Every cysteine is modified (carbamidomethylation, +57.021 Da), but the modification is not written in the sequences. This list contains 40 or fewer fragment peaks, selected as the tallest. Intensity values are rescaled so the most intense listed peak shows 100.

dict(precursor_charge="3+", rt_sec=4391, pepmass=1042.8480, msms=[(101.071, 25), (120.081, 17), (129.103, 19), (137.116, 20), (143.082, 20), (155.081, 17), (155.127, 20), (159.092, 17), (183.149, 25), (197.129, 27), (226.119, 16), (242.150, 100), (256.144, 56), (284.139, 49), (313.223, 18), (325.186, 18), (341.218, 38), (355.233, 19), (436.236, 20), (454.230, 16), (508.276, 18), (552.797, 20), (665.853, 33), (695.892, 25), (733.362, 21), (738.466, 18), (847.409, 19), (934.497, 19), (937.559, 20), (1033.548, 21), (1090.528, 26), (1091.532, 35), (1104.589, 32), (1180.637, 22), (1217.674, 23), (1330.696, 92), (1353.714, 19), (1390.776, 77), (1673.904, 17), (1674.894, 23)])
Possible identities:
  AAVVLCMDVGFTMSNSIPGIESPFEQAKK 0.60
Ions assigned: 101.071 imm(Q), 120.081 imm(F), 129.103 y1-H2O, 143.082 b2, 242.150 b3, 313.223 a4, 341.218 b4, 665.853 y12 2+, 934.497 y8, 1330.696 y12

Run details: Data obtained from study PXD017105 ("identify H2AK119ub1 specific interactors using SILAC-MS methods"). Sample origin: Homo sapiens. Conditions of this sample: strain: HEK293T; material: nuclear extract pull-down; extract: mononucleosome pull-down, in-gel digest; bait: H2AK119ub1 mononucleosome and unmodified H2A mononucleosome mixed. Proteins were cut into peptides with trypsin. The mass spectrometer used was Q Exactive, with HCD as the fragmentation method.